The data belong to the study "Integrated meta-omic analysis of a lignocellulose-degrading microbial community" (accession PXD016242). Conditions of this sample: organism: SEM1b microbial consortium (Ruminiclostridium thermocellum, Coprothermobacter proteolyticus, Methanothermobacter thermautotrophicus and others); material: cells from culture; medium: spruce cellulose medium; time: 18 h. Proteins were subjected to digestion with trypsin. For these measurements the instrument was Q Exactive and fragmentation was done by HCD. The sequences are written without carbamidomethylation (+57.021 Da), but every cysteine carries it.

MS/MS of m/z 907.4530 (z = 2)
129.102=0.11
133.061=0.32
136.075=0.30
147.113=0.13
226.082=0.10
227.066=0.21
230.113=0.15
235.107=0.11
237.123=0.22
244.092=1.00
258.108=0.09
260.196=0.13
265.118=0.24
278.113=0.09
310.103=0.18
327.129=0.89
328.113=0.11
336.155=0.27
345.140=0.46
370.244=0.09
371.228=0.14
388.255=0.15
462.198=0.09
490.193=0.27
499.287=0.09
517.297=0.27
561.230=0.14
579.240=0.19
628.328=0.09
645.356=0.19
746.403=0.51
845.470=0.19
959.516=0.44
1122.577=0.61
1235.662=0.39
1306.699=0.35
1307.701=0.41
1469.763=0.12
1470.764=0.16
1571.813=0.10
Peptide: DQTYALYNVTQEQLK
Confidence: 0.99
Calculated monoisotopic mass: 1812.8894 Da; Precursor error: +1.1 ppm; Organism: Acetivibrio thermocellus; Measured neutral mass: 1812.891 Da; Residues whose order the peaks leave open: D1-Q2
Fragment assignments: y1-H2O 129.102, Imm-Y 136.075, y1 147.113, b2-H2O 226.082, b2-NH3 227.066, int(QT) 230.113, int(YA) 235.107, int(TY-CO) 237.123, b2 244.092, int(QE) 258.108, y2 260.196, int(TY) 265.118, int(YN) 278.113, b3-H2O 327.129, b3-NH3 328.113, int(TYA) 336.155, b3 345.140, y3-H2O 370.244, y3-NH3 371.228, y3 388.255, b4-H2O 490.193, y4-H2O 499.287, y4 517.297, b5-H2O 561.230, b5 579.240, y5-NH3 628.328, y5 645.356, y6 746.403, y7 845.470, y8 959.516, y9 1122.577, y10 1235.662, y11 1306.699, y11 isotope 1307.701, y12 1469.763, y12 isotope 1470.764